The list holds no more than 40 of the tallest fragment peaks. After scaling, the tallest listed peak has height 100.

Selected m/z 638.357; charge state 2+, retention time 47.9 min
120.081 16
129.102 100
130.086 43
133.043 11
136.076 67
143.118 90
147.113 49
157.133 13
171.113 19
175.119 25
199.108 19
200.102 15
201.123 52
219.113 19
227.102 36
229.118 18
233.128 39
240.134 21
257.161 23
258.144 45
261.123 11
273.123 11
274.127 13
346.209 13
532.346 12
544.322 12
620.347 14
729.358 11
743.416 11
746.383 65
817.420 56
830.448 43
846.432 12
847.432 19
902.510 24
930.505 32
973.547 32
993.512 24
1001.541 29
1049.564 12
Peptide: RPTIYDALAQK - 0.99
Mods: none; Elemental formula: C57H94N16O17; Calculated mass: 1274.6983 Da; Share of listed intensity explained: 50%; Backbone bonds with an ion: 5 of 10; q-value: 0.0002; Species: Treponema denticola; Order taken from the database: R1-D6
Explained peaks: 129.102 is y(1)-H2O; 136.076 is immonium Y; 746.383 is b(6); 817.420 is b(7); 147.113 is y(1); 258.144 is y(2)-NH3; 130.086 is y(1)-NH3; 930.505 is b(8); 973.547 is a(9); 1001.541 is b(9); 902.510 is a(8); 257.161 is y(2)-H2O; 346.209 is y(3); 729.358 is b(6)-NH3

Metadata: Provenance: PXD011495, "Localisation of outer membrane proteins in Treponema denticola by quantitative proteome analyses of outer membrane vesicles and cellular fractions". Taxonomy: Treponema denticola ATCC 35405. Conditions of this sample: strain: ATCC 35405. The protein sample was treated with trypsin for digestion. The instrument in this experiment was Q Exactive.